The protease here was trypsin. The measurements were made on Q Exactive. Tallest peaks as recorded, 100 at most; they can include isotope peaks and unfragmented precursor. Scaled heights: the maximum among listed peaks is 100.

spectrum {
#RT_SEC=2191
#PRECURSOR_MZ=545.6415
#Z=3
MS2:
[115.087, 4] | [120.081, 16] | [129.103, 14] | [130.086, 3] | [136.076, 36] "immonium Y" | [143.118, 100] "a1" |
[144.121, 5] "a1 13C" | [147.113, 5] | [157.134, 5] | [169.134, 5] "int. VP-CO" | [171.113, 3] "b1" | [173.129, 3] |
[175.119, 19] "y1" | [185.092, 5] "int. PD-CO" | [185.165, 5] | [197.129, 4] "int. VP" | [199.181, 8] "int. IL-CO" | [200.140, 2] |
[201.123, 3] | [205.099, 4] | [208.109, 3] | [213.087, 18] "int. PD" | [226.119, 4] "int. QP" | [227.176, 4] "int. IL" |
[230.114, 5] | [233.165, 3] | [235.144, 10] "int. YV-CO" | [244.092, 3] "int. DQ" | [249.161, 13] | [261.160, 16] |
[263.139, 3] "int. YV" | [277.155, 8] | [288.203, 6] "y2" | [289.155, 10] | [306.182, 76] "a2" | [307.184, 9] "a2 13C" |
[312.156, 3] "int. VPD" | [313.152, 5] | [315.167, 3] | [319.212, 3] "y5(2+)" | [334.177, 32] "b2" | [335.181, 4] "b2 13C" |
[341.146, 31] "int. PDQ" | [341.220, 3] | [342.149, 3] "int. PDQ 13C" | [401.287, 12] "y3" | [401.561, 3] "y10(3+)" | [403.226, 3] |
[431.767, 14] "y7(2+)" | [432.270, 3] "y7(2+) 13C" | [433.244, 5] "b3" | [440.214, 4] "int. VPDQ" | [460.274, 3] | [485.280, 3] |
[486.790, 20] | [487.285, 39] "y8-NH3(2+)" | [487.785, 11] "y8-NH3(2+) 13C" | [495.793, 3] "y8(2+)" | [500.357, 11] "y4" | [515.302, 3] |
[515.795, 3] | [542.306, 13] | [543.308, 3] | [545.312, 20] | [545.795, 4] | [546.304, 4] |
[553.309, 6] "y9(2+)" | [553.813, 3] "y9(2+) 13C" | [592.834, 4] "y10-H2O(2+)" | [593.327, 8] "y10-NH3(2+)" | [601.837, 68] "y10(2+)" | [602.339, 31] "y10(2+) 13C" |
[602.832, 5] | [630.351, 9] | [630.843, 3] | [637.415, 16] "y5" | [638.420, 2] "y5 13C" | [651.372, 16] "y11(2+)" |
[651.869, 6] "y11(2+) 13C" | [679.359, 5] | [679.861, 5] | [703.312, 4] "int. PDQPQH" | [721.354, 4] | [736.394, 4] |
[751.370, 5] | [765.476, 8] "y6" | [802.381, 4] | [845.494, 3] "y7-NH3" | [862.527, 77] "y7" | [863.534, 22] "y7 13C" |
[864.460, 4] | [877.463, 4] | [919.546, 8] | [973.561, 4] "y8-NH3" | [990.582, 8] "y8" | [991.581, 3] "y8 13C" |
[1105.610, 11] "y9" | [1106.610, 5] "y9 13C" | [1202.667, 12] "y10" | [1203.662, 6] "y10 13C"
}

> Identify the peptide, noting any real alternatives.
(cam)-LYVPDQPQHVILR
Certainty: 0.85
Other possibilities: none of these (confidence 0.15)